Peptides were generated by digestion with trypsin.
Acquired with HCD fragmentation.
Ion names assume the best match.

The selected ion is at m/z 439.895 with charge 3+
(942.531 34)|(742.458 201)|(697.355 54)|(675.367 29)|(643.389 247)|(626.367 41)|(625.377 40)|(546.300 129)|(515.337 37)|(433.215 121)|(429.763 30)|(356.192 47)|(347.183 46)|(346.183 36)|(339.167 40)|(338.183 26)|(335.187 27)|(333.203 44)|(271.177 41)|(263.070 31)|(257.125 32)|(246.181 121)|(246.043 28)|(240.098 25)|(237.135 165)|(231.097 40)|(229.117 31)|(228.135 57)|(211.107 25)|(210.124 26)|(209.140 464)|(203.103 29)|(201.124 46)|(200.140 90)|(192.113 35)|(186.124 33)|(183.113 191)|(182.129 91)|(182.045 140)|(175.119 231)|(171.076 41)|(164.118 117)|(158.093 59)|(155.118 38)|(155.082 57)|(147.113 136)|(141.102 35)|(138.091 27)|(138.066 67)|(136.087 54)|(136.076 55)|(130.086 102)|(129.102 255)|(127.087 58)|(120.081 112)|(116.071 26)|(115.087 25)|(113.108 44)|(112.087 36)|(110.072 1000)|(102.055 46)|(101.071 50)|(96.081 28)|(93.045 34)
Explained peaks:
- 147.113: y1 +K
- 246.181: y2 +V
- 675.367: y6
- 338.183: y6(2+)
- 942.531: y9 +PGL
- 229.117: b2 +LD
- 129.102: y1-18
- 130.086: y1-17
- 211.107: b2-18
- 201.124: a2
- 102.055: imm(E)
Sequence: LDM(ox)PGLGKEDVK
Probability: 90%
Elemental formula: C56H96N14O20S
Calculated monoisotopic mass: 1316.6646 Da
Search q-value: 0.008
Neutral mass: 1316.663 Da
Order not fixed by the main ion series: L1-D2, P4-L6, G7-D10